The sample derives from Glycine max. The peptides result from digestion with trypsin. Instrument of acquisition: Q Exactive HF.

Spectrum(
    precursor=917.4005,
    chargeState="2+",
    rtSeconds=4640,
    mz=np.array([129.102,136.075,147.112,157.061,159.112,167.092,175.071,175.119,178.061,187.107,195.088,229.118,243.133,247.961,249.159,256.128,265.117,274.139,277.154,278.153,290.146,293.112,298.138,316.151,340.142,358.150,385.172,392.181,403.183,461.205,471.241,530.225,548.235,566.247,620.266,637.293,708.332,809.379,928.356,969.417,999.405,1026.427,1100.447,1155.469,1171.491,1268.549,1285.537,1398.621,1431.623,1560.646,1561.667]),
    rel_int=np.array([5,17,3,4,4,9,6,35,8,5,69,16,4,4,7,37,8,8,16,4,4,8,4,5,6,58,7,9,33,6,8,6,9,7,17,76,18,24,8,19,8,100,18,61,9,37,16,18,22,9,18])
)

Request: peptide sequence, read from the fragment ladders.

The neutral mass is 1832.786 Da for the 2+ precursor at m/z 917.4005.

y-ion ladder, read starting at the C-terminus, from H2O plus a proton (19.018):
y1 175.119: +156.101 = R
y2 290.146: +115.027 = D
y ion 637.293: +347.147 = residues left unassigned
y ion 708.332: +71.039 = A
y ion 809.379: +101.047 = T
y ion 969.417: +160.038 = C(+57.02)
y ion 1026.427: +57.010 = G
y ion 1155.469: +129.042 = E
y ion 1268.549: +113.080 = L/I
y ion 1431.623: +163.074 = Y
y ion 1560.646: +129.023 = E
Between the last y ion and the whole peptide (MH+): 273.15 = residues left unassigned

From a start of one proton (1.007), the b ions read from the N-terminal end:
b2 175.071: +174.064 = a gap consistent with S + S
b3 274.139: +99.068 = V
b4 403.183: +129.044 = E
b5 566.247: +163.064 = Y

These singly charged ions give only part of the sequence: <gap 174.064>VEYLEGC(+57.02)TA<gap 347.147>DR. L is written for L/I.

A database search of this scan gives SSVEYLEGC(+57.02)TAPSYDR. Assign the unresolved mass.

174.064 = SS (calculated 174.064)
347.147 = PSY (calculated 347.148)
Peptide mass: 1832.789 Da (calculated).

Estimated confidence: almost certain, 99%
What each peak is:
136.075 Imm-Y
157.061 b2-18
159.112 int(SV-28)
175.071 b2
175.119 y1
187.107 int(SV)
229.118 int(VE)
243.133 int(LE)
249.159 int(YL-28)
256.128 b3-18
265.117 int(EY-28)
274.139 b3
277.154 int(YL)
290.146 y2
293.112 int(EY)
298.138 int(SVE-18)
316.151 int(SVE)
385.172 b4-18
392.181 int(VEY)
403.183 b4
548.235 b5-18
566.247 b5
620.266 y5-17
637.293 y5
708.332 y6
809.379 y7
969.417 y8
1026.427 y9
1155.469 y10
1268.549 y11
1431.623 y12
1560.646 y13